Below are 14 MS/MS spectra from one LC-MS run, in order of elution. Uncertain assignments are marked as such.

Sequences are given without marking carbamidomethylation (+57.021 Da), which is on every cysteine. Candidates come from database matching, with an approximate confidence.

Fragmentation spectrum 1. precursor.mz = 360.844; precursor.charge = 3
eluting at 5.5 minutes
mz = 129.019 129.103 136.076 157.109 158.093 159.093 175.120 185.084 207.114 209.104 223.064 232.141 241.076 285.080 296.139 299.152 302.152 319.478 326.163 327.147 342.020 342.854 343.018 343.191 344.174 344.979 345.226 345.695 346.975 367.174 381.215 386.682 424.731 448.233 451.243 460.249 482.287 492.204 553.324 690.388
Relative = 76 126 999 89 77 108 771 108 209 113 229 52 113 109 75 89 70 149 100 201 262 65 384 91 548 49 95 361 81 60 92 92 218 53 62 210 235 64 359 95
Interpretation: none found
Precursor neutral mass: 1079.510 Da

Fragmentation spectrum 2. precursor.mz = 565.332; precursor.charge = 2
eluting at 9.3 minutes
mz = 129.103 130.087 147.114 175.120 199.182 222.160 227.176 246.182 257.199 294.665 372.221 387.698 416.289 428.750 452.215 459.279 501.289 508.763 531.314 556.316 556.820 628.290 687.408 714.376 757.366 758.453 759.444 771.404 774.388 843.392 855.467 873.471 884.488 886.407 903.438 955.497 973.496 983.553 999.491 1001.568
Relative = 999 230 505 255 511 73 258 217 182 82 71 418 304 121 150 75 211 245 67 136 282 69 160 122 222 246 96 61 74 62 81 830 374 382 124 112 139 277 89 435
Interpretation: KKDAGVDGLVK
ID confidence: confident
Precursor neutral mass: 1128.649 Da
Ion assignments: y1-H2O at 129.103, y9 at 873.471, y1 at 147.114, y10 at 1001.568, b9 at 884.488, y4 at 416.289, precursor-NH3++ at 556.820, b10 at 983.553, y1-NH3 at 130.087, y2 at 246.182, y10++ at 501.289, b2 at 257.199, y7 at 687.408, b7 at 714.376, y9-H2O at 855.467, y5 at 531.314, b8 at 771.404

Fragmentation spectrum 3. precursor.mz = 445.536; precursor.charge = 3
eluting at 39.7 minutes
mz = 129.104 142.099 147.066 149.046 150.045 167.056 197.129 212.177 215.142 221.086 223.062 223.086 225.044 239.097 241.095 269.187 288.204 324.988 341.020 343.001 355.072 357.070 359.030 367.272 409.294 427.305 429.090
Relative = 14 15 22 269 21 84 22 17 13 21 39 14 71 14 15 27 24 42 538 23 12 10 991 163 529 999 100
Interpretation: not identified
Precursor neutral mass: 1333.586 Da

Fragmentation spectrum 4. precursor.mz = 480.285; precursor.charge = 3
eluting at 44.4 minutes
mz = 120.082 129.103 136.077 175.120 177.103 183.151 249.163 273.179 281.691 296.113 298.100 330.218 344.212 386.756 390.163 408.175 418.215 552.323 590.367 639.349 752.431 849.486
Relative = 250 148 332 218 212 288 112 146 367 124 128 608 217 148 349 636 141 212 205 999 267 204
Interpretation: KKGYIPLSTYLR
ID confidence: confident
Precursor neutral mass: 1437.833 Da
Ion assignments: y5 at 639.349, imm(Y) at 136.077, y6 at 752.431, y1 at 175.120, b6++ at 344.212, y4 at 552.323, b5 at 590.367, y7 at 849.486, b2++ at 129.103

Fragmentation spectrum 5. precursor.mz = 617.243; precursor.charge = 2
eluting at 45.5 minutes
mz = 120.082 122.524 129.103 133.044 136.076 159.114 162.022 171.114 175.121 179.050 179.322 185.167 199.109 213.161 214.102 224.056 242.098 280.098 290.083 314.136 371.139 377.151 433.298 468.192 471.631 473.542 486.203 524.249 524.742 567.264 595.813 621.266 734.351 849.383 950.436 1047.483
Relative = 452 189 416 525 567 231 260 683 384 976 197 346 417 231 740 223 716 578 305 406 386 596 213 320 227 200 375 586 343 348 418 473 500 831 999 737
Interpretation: no confident match
Precursor neutral mass: 1232.471 Da

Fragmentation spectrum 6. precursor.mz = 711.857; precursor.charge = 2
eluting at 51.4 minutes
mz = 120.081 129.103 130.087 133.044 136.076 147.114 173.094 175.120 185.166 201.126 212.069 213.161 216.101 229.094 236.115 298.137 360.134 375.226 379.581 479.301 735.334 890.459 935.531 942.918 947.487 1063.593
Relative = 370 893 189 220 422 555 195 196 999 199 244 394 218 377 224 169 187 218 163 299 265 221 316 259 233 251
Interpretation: no peptide assigned
Precursor neutral mass: 1421.699 Da

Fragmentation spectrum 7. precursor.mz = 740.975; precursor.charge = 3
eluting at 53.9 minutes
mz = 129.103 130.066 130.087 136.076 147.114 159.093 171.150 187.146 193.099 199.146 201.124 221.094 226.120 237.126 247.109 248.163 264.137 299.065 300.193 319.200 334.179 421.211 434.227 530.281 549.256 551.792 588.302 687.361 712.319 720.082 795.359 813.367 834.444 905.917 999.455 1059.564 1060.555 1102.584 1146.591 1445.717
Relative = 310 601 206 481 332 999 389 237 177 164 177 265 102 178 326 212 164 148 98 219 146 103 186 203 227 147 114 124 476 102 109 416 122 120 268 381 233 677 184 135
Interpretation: no confident match
Precursor neutral mass: 2219.903 Da

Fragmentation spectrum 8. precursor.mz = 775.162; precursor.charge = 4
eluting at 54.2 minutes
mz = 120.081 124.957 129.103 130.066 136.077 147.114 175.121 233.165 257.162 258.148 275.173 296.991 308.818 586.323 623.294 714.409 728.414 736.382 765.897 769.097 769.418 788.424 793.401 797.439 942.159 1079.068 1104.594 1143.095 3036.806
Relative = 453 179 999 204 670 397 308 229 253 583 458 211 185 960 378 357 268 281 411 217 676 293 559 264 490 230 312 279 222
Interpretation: TQQHQLGPPGFTNVHAVSSAVQVKPVDQK
ID confidence: fairly confident
Precursor neutral mass: 3096.619 Da
Ion assignments: y1-H2O at 129.103, y5 at 586.323, y2-NH3 at 258.148, b7 at 793.401, y2 at 275.173, imm(F) at 120.081, y1 at 147.114, b5 at 623.294, y6 at 714.409, y21++ at 1104.594, y15-NH3++ at 788.424, b6 at 736.382, b22++ at 1143.095, y14++ at 728.414, y2-H2O at 257.162, b21++ at 1079.068, y22+++ at 769.097

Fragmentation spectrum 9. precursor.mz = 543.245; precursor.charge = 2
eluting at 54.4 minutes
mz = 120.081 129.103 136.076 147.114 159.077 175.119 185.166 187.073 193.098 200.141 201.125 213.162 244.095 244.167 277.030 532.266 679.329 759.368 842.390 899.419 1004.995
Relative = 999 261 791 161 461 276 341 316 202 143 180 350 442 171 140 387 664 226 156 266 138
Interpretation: DAGYFGWNR
ID confidence: confident
Precursor neutral mass: 1084.475 Da
Ion assignments: imm(F) at 120.081, imm(Y) at 136.076, y5 at 679.329, a2 at 159.077, b3 at 244.095, y4 at 532.266, b2 at 187.073, y1 at 175.119, y7 at 899.419, y6 at 842.390

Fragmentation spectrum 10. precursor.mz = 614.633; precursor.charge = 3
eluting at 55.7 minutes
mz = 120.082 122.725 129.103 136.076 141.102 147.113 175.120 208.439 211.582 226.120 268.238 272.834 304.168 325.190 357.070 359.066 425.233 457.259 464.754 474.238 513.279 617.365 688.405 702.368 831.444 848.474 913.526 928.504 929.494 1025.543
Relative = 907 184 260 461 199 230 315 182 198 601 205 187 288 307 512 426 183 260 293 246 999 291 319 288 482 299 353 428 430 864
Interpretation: VGFYSQSCPQAETIVR
ID confidence: fairly confident
Protein: Peroxidase 57 (PER57, Q43729); Precursor neutral mass: 1840.877 Da
Ion assignments: imm(F) at 120.082, imm(Y) at 136.076, y6 at 688.405, y1 at 175.120, y5 at 617.365, b3 at 304.168, y8++ at 457.259, a2 at 129.103

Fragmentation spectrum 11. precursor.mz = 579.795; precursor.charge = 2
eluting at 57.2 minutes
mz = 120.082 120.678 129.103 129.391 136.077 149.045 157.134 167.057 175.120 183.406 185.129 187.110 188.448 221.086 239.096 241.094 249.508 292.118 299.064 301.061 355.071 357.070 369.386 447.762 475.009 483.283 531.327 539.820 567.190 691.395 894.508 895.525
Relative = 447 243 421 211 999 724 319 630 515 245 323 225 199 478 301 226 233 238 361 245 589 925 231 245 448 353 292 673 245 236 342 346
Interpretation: not identified
Precursor neutral mass: 1157.575 Da

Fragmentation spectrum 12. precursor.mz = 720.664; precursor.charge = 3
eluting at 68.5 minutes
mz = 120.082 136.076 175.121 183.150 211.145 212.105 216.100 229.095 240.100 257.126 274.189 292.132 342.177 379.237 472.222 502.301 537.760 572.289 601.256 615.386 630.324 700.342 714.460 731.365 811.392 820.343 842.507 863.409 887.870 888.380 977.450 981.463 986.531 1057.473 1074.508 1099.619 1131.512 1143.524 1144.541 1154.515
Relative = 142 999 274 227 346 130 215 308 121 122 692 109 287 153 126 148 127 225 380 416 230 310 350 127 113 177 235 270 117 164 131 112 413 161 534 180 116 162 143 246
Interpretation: none found
Precursor neutral mass: 2158.970 Da

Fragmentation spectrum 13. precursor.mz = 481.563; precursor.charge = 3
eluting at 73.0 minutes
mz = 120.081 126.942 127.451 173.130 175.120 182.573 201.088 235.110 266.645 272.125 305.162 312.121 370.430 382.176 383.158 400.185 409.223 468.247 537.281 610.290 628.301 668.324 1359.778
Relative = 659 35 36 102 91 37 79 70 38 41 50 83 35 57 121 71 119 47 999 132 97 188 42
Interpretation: QAEAIDFMGASFR
ID confidence: confident
Precursor neutral mass: 1441.667 Da
Ion assignments: y5 at 537.281, imm(F) at 120.081, y6 at 668.324, b6-H2O at 610.290, b4-NH3 at 383.158, y3 at 409.223, b6 at 628.301, y1 at 175.120, b3-NH3 at 312.121, int. AE at 201.088, b4 at 400.185, int. SF at 235.110, b4-H2O at 382.176, y2-NH3 at 305.162, int. AEA at 272.125

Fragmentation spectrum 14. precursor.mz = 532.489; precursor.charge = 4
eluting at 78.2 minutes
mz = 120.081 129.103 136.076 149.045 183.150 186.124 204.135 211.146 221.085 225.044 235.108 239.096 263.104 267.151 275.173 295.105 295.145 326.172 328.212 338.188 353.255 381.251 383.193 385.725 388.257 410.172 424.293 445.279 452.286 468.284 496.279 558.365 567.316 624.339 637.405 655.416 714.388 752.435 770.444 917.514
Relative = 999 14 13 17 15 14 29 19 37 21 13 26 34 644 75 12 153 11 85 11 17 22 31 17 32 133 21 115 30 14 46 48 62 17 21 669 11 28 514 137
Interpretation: no confident match
Precursor neutral mass: 2125.927 Da
Some peaks fit a peptide that may have been co-isolated: FFDPLGLAGK (2+, m/z 532.79): y2 at 204.135, y3 at 275.173, b2 at 295.145, y4 at 388.257, b3 at 410.172, y5 at 445.279, y6 at 558.365, y7 at 655.416, y8 at 770.444, y9 at 917.514

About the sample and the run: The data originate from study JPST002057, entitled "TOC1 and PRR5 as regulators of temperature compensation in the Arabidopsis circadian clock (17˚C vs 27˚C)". Source organism: Arabidopsis thaliana. Digested with trypsin. MS instrument: Orbitrap Exploris 480 | fragmentation: HCD.